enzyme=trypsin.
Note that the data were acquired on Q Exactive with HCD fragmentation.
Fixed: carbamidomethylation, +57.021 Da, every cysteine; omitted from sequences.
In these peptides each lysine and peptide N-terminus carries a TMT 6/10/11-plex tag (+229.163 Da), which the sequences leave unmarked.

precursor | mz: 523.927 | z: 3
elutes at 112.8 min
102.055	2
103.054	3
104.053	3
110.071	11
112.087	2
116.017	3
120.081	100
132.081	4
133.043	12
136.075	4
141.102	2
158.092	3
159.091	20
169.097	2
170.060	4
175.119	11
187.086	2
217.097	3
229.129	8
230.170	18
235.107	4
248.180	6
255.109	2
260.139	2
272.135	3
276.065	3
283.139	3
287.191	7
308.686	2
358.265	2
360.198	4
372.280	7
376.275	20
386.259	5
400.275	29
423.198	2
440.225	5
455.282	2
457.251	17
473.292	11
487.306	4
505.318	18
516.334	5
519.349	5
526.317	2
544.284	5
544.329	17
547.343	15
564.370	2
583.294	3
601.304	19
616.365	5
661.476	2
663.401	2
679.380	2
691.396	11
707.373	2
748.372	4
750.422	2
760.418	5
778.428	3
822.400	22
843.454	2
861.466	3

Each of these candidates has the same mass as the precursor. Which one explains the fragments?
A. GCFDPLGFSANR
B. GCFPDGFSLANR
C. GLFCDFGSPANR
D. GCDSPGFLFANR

C. The b and y ion matches total 4 for A, 6 for B, 12 for C and 3 for D.

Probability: 0.99
Matched peaks: 175.119 y1; 360.198 y3; 457.251 y4; 229.129 y4^2; 544.284 y5; 601.304 y6; 748.372 y7; 287.191 b1; 400.275 b2; 547.343 b3; 707.373 b4; 822.400 b5; 158.092 y1-NH3; 272.135 y2-NH3; 440.225 y4-NH3; 583.294 y6-H2O; 423.198 y8-H2O^2; 372.280 a2; 519.349 a3; 679.380 a4; 141.102 internal-PA-CO; 169.097 internal-PA; 276.065 internal-CD; 283.139 internal-PAN; 112.087 imm R-NH3; 120.081 imm F; 133.043 imm C(cam); 230.170 cleaved tag